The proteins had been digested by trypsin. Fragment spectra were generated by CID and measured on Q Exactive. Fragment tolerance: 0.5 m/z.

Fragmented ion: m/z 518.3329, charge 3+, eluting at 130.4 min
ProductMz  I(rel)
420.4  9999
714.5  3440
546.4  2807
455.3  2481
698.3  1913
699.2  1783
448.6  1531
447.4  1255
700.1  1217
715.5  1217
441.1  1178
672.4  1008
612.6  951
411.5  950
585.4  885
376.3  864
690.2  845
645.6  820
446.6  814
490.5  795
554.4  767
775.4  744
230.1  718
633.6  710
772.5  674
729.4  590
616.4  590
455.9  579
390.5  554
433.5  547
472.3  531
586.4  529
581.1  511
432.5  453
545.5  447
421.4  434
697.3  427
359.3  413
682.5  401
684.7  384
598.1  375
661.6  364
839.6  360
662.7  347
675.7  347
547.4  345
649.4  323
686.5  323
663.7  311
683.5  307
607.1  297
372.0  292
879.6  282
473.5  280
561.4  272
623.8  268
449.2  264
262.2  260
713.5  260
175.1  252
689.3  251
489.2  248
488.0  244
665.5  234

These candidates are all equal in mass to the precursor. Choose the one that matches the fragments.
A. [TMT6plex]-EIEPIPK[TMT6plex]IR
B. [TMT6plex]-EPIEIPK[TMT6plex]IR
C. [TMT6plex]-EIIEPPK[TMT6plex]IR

Candidate C. The b and y ions that match come to 9 for A, 9 for B and 12 for C.

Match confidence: secure, 99%
Annotated peaks:
- y1, 175.1
- b1, 359.3
- y4 2+, 372.0
- y5 2+, 420.4
- b6 2+ or b2-NH3, 455.3
- b2, 472.3
- b3, 585.4
- y8 2+, 598.1
- b7 2+, 633.6
- y3, 645.6
- b8 2+, 690.2
- b4, 714.5
- b4 iso1, 715.5
- y5, 839.6